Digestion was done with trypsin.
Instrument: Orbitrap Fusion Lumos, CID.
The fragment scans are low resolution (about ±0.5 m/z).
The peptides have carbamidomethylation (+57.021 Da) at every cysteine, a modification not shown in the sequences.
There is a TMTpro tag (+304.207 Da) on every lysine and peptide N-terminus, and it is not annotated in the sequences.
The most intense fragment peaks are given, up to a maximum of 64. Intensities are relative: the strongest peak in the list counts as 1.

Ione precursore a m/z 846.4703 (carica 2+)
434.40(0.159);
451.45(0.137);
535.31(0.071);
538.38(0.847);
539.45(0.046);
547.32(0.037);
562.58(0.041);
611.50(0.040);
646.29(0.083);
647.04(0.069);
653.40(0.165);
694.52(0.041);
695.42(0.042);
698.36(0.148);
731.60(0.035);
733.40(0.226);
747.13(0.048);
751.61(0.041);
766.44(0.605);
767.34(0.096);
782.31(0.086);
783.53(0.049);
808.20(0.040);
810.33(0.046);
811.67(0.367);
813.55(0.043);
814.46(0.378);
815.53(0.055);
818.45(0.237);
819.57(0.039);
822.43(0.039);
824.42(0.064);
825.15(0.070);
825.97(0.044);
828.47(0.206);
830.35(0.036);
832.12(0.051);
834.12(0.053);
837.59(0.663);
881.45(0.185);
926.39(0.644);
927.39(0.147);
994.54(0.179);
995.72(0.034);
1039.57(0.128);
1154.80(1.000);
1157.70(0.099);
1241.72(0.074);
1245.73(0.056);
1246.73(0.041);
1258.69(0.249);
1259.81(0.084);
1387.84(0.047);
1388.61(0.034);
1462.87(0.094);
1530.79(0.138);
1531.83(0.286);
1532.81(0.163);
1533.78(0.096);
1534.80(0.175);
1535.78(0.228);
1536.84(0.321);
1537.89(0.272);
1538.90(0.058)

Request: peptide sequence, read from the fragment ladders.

For the precursor at m/z 846.4703 in charge state 2+, the neutral mass is 1690.926 Da.

y series, C-terminal residue first, counted from water plus a proton (19.018):
y1 451.45: +432.43 = K(+304.21)
y2 538.38: +86.93 = S
y3 653.40: +115.02 = D
y4 766.44: +113.04 = L/I
y5 881.45: +115.01 = D
y6 994.54: +113.09 = L/I
y7 1157.70: +163.16 = Y
y8 1258.69: +100.99 = T
Remaining mass between the last y ion and MH+: 433.24 = E with the terminal +304.21

b-ion ladder, read starting at the N-terminus, from a single proton (1.007):
b2 535.31: +534.30 = possibly D + D, or E + T, or M + V, after taking off the terminal +304.21
b3 698.36: +163.05 = Y
b5 926.39: +228.03 = possibly D + L/I, or E + V, or M + P, or N + N
b6 1039.57: +113.18 = L/I
b7 1154.80: +115.23 = D
Gap between the last b ion and the whole peptide (MH+, less water): 519.12 = possibly K(+304.21) + S

The peptide in the match is ETYLDLDSK, at 1690.927 Da by calculation. Caveat: nothing in these steps tells L from I.

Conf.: very high
Interpreted peaks:
* 451.45 = y1 +K
* 538.38 = y2 +S
* 653.40 = y3 +D
* 766.44 = y4 +L
* 881.45 = y5 +D
* 994.54 = y6 +L
* 1157.70 = y7 +Y
* 1258.69 = y8 +T
* 535.31 = b2 +ET
* 698.36 = b3 +Y
* 926.39 = b5 +LD
* 1039.57 = b6 +L
* 1154.80 = b7 +D
* 434.40 = b1 or y1-NH3
* 837.59 = p-H2O++
* 539.45 = y2 isotope
* 767.34 = y4 isotope
* 927.39 = b5 isotope
* 995.72 = y6 isotope
* 1259.81 = y8 isotope